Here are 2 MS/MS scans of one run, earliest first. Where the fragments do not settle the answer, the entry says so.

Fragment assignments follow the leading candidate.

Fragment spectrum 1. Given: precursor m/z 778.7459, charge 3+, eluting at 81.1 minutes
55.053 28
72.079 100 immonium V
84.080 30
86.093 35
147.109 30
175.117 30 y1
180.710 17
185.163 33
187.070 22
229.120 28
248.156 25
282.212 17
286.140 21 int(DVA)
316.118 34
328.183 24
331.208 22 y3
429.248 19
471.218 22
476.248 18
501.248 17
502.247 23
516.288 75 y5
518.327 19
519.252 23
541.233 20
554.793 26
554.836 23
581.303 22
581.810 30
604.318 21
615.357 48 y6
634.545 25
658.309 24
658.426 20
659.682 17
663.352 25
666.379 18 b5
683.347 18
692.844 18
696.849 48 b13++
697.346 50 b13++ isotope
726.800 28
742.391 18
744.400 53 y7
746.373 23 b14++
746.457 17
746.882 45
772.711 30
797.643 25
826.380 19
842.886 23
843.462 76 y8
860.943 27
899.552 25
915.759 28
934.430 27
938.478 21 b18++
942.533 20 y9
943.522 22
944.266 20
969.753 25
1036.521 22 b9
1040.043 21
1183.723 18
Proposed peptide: K[+43.0058]FPHIPGTDVAGEVVEVGQGVR 35%

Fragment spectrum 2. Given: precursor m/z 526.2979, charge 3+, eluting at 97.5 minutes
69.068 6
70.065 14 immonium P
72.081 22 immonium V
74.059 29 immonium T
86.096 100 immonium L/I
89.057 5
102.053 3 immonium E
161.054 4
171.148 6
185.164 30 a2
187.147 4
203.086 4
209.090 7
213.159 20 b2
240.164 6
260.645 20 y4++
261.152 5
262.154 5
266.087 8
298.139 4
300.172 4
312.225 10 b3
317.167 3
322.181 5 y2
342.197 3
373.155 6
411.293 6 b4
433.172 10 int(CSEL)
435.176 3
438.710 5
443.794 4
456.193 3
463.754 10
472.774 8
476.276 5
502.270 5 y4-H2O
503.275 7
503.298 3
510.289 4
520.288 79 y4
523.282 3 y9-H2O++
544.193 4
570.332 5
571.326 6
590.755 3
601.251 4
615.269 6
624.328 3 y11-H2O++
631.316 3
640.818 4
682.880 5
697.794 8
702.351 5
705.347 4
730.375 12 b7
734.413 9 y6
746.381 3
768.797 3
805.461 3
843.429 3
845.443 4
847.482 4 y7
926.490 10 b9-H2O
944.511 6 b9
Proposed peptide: VLVVCSELTIPTFR 99%
Modified residues: none; Elemental formula: C72H121N17O20S; Bond coverage: 8 of 13; Order not shown by the fragments: V1-L2, C5-E7, P11-T12, F13-R14

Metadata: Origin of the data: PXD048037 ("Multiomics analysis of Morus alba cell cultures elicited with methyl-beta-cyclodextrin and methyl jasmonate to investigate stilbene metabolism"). The material is from Morus alba. Digestion of the proteins employed trypsin. The measurements used 6550 iFunnel Q-TOF LC/MS as the mass spectrometer and CID for fragmentation.